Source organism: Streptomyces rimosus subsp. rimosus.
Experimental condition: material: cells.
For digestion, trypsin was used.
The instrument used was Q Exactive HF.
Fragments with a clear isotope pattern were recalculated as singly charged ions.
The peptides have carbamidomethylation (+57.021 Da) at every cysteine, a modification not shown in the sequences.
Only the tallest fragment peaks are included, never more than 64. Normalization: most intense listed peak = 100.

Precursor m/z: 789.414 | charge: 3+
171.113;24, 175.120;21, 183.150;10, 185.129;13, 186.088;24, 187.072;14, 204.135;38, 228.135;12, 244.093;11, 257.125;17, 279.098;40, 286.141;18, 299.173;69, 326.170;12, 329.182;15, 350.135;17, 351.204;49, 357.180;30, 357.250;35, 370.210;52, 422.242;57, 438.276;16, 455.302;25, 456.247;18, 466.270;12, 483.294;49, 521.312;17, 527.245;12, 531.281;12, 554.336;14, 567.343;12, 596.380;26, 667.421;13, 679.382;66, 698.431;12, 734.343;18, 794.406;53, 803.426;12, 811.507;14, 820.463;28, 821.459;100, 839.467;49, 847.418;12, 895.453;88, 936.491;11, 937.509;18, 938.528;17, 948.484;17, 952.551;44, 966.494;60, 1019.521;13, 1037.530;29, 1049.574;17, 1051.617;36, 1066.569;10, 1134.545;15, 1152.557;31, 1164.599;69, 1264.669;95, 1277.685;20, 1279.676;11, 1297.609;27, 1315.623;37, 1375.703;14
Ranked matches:
1) LGQAIIAGDLVYDAATDGTVAFGK [99%]
Chemical formula: C106H168N26O35
Intensity explained: 70%
Cleavages seen: 19 of 23
From protein: Endonuclease YhcR (yhcR2, A0ABY3ZAI3)
Residues: 444-467
Order not fixed by the main ion series: L1-G2, G8-D9, G18-T19, G23-K24
Assignments: y(2) (204.135) | y(3) (351.204) | y(4) (422.242) | y(5) (521.312) | y(7) (679.382) | y(8) (794.406) | y(9) (895.453) | y(10) (966.494) | y(11) (1037.530) | y(12) (1152.557) | y(13) (1315.623) | b(2) (171.113) | b(3) (299.173) | b(4) (370.210) | b(5) (483.294) | b(6) (596.380) | b(7) (667.421) | b(9) (839.467) | b(10) (952.551) | b(11) (1051.617) | y(10)-H2O (948.484) | y(11)-H2O (1019.521) | y(12)-H2O (1134.545) | y(13)-H2O (1297.609) | b(5)-NH3 (466.270) | b(9)-H2O (821.459) | a(5) (455.302) | internal AI (185.129) | internal GQ (186.088) | internal DA (187.072) | internal AGD (244.093) | internal GQA (257.125) | internal YD (279.098) | internal GDL (286.141) | internal GTVA (329.182) | internal YDA (350.135) | internal IAGD (357.180)